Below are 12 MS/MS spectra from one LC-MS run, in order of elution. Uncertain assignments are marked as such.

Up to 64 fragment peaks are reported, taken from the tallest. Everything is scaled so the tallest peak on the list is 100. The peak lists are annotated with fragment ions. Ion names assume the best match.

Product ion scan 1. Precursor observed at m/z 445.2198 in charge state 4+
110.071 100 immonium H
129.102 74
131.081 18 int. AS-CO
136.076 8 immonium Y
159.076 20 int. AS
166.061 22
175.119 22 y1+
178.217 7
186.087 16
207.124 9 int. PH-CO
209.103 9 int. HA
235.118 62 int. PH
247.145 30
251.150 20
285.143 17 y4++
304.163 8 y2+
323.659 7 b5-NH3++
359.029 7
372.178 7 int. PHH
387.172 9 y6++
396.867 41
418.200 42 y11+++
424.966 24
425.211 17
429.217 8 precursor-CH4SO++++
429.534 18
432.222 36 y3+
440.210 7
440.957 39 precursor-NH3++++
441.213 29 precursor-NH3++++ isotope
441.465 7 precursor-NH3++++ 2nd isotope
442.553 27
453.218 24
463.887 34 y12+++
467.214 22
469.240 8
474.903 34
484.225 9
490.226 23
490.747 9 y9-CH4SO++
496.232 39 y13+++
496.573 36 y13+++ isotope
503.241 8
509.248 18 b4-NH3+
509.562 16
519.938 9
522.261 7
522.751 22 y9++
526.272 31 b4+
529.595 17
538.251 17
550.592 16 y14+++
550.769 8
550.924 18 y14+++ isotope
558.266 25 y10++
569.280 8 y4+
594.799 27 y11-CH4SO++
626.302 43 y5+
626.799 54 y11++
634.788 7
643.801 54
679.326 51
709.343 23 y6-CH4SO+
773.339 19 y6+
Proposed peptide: KYPHHASAIM[Oxidation]GHQER [0.99]
Error: +1.3 ppm

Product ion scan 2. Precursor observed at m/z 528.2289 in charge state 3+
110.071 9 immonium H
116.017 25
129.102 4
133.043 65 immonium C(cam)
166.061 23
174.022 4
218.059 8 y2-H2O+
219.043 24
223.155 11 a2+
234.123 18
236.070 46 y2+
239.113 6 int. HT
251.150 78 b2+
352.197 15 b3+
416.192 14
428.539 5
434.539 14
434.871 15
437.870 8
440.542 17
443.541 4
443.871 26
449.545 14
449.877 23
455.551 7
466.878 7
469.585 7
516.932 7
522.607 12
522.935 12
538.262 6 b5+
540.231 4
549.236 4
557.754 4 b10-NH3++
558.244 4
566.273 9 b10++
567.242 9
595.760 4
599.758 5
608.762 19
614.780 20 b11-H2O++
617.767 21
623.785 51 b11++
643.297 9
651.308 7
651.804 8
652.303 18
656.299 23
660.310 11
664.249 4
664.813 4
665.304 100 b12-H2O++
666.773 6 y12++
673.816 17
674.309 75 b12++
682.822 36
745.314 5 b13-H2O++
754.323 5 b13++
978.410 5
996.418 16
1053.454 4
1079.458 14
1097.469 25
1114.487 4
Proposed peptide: IHTGEKPHAC[Carbamidomethyl]DTC[Carbamidomethyl]G [0.99]
Error: -1.0 ppm

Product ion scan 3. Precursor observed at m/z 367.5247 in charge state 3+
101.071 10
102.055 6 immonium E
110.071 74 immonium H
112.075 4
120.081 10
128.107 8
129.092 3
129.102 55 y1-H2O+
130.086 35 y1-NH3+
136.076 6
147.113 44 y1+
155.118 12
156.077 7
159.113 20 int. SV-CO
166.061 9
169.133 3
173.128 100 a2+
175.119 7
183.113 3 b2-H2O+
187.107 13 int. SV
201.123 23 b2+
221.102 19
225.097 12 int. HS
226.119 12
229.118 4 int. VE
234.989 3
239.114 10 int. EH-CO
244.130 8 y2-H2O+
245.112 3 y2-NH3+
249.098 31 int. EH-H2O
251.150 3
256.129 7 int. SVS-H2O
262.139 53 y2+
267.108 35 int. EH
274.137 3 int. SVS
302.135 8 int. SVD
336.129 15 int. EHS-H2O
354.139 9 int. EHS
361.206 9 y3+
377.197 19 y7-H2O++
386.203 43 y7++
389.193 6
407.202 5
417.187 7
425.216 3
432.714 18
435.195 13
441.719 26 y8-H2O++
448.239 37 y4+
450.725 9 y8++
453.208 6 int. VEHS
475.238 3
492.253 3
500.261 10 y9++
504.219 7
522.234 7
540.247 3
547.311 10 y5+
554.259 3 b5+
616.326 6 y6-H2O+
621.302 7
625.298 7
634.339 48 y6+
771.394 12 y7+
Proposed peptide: TVEHSVSVDK [0.99]
Error: +1.2 ppm

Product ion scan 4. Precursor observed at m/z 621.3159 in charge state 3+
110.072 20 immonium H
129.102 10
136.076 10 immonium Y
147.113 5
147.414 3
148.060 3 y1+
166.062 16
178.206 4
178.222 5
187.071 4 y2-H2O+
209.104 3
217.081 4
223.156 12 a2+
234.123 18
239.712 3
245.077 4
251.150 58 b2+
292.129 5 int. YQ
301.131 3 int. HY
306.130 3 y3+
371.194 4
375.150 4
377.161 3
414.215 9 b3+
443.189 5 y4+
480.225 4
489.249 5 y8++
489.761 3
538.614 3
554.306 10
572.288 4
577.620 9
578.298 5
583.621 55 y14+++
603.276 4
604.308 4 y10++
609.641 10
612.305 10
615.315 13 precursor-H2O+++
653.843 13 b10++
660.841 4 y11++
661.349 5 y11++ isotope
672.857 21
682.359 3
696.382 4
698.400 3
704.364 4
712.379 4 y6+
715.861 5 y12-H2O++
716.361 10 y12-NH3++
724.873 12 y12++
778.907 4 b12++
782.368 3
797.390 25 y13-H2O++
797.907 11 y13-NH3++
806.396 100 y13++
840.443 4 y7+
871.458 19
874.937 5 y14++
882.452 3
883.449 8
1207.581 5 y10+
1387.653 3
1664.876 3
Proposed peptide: LHYQLTEHQRIHTGE [0.99]
Error: +1.5 ppm

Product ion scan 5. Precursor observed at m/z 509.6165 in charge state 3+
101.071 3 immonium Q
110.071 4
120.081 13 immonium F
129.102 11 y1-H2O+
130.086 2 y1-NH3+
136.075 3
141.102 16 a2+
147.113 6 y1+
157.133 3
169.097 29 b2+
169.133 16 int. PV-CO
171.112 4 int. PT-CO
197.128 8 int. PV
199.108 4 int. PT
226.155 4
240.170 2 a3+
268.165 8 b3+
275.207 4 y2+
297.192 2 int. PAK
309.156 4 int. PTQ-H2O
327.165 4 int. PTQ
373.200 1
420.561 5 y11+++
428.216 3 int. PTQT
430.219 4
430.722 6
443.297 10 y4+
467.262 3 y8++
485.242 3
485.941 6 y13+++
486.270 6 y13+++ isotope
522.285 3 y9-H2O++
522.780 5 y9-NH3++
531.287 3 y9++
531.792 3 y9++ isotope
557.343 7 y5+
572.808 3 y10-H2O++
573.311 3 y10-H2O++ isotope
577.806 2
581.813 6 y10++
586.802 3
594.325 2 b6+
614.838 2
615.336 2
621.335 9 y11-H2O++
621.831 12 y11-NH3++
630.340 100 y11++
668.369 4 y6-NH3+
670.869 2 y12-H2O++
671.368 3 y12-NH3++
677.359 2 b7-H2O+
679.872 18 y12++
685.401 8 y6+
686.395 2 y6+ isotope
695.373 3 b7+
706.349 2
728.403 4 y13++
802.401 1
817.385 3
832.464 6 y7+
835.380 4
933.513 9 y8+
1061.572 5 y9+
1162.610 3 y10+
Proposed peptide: APVPTQTFQNPAKK [0.99]
Error: +1.6 ppm

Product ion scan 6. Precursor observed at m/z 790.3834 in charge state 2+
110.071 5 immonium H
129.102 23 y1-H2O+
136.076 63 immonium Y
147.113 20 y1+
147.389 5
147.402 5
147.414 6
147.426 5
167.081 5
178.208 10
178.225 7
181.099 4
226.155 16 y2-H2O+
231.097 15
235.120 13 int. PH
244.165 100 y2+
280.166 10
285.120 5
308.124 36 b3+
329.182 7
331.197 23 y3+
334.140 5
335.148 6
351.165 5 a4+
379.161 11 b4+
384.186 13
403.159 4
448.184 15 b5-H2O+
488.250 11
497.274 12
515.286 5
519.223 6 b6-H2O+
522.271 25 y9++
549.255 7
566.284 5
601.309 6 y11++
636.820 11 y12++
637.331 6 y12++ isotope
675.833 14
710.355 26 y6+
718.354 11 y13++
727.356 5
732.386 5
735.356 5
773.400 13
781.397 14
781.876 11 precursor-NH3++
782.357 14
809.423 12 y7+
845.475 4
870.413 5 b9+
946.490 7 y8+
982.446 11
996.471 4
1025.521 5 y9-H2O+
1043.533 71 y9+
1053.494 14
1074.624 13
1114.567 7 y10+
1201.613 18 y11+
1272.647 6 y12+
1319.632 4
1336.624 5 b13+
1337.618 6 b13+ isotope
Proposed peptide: SGYASAPHVTMFSPK [0.99]
Error: +1.4 ppm

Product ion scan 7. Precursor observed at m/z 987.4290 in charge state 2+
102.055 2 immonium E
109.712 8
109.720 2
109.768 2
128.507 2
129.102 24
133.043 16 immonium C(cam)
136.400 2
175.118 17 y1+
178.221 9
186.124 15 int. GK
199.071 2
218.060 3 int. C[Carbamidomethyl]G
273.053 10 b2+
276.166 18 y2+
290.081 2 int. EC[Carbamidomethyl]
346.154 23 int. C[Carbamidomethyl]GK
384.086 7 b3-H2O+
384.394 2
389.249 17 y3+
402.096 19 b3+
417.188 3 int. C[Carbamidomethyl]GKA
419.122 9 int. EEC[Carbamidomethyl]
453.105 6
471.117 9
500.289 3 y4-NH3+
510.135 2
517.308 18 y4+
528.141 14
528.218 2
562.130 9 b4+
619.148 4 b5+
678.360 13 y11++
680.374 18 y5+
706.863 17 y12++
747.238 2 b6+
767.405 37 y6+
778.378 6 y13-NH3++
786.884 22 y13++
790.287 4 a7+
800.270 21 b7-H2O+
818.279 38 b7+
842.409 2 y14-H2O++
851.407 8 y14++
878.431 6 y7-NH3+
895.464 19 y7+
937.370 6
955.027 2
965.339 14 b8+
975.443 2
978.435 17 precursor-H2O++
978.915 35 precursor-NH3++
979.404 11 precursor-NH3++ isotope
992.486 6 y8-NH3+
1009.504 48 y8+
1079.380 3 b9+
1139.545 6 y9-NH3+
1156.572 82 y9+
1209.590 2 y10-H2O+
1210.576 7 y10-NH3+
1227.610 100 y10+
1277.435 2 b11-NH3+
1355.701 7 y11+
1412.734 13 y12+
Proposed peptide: C[Pyro-carbamidomethyl]EEC[Carbamidomethyl]GKAFNQSYQLTR [0.75]; alternatively something else [0.25]

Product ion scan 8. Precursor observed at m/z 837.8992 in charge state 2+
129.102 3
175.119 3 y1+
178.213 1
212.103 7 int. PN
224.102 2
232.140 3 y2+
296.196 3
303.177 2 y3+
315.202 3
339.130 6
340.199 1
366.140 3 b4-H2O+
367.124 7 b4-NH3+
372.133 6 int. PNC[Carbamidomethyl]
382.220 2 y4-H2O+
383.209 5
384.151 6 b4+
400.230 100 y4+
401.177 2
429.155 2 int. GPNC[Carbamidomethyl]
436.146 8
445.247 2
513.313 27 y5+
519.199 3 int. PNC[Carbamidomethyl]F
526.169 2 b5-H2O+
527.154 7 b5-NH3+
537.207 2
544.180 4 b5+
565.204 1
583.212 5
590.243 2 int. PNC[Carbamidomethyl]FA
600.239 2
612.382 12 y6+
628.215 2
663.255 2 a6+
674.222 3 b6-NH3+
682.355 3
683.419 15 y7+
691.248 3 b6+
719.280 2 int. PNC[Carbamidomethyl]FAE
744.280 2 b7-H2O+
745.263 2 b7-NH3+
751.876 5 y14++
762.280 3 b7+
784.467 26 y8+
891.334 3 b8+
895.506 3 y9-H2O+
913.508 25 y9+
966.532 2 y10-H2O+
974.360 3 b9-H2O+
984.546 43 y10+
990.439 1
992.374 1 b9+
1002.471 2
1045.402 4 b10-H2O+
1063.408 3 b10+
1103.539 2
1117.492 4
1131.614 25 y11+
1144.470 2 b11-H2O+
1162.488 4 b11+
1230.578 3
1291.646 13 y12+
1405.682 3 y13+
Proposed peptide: N[Deamidated]GPNC[Carbamidomethyl]FAETAVIPAGR [0.98]
Error: +0.4 ppm

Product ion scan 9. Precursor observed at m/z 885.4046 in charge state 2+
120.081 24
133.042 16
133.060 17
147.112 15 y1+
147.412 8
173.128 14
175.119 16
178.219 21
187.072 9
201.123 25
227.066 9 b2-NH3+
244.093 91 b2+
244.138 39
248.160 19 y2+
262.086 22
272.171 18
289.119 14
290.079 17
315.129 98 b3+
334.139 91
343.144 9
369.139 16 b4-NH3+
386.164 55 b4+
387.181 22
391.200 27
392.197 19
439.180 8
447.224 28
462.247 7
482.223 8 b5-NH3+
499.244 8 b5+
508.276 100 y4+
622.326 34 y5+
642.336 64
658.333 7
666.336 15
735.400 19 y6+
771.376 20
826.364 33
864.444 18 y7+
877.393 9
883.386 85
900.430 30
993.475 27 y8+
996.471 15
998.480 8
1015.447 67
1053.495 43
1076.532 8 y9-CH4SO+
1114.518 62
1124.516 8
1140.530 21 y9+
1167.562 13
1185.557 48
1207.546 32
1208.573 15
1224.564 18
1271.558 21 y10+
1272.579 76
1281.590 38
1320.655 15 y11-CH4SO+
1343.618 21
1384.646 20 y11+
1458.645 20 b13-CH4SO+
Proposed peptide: DQAALMM[Oxidation]EELNPYTK [0.85]; alternatively DQAALM[Oxidation]MEELNPYTK [0.15]
The site of the modification is ambiguous.
Error: -3.7 ppm

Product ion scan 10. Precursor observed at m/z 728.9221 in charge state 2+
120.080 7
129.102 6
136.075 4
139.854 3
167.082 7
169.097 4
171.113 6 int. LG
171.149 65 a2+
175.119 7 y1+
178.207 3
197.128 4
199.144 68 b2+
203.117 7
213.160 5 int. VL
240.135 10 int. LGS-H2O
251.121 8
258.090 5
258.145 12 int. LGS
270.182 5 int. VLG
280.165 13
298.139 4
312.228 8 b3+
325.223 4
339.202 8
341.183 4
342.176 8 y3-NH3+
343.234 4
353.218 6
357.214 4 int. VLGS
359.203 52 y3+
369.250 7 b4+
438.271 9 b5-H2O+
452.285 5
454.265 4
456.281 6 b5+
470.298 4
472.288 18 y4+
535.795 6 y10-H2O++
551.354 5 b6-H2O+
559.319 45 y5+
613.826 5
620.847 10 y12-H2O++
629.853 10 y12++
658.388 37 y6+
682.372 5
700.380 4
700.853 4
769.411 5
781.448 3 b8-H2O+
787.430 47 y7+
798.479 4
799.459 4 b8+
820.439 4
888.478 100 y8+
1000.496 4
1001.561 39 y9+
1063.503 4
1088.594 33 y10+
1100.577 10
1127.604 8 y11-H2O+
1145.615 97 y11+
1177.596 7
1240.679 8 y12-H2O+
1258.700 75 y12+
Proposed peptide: VVLGSLTEVSLPSR [0.99]
Error: -0.0 ppm

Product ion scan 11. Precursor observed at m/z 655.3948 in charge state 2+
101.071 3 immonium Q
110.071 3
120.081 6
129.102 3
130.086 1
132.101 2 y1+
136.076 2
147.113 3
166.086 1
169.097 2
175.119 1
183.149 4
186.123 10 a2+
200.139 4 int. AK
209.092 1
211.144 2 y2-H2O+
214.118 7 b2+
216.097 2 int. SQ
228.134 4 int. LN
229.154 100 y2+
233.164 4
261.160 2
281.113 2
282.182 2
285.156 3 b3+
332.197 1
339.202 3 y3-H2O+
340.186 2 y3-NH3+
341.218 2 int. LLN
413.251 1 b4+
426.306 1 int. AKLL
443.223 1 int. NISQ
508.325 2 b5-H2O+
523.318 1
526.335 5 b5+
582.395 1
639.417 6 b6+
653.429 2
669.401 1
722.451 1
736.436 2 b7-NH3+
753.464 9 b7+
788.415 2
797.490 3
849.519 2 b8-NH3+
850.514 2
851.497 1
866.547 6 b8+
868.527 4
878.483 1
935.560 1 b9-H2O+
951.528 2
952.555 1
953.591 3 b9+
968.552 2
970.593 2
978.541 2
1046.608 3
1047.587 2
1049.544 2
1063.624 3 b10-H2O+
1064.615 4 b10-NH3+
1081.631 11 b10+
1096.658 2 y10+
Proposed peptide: NVAKLLNISQPL [0.99]
Error: -1.1 ppm

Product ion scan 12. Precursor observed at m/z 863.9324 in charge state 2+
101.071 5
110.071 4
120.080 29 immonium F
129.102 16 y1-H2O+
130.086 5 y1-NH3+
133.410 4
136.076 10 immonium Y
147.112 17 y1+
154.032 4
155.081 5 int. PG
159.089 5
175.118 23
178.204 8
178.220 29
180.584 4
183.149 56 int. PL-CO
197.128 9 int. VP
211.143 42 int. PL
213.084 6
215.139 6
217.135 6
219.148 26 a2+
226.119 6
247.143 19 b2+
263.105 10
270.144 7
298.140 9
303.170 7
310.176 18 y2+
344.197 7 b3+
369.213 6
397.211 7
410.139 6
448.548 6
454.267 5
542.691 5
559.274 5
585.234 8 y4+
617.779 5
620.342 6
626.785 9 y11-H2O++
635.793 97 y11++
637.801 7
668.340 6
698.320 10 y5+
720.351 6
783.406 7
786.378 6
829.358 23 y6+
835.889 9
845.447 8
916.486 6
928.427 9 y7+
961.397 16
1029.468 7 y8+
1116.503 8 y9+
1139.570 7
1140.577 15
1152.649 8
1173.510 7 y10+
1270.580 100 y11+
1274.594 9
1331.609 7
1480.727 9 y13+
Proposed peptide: FVPLPGSTVMLC[Carbamidomethyl]DYK [0.99]
Error: +1.9 ppm

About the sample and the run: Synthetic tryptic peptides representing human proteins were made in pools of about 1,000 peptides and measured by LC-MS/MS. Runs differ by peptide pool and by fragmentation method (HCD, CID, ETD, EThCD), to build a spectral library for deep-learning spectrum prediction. Sample details: run type: standard; material: synthetic tryptic peptide pool. Fragmentation by HCD; spectra measured on Orbitrap Fusion ETD. Material: synthetic peptides.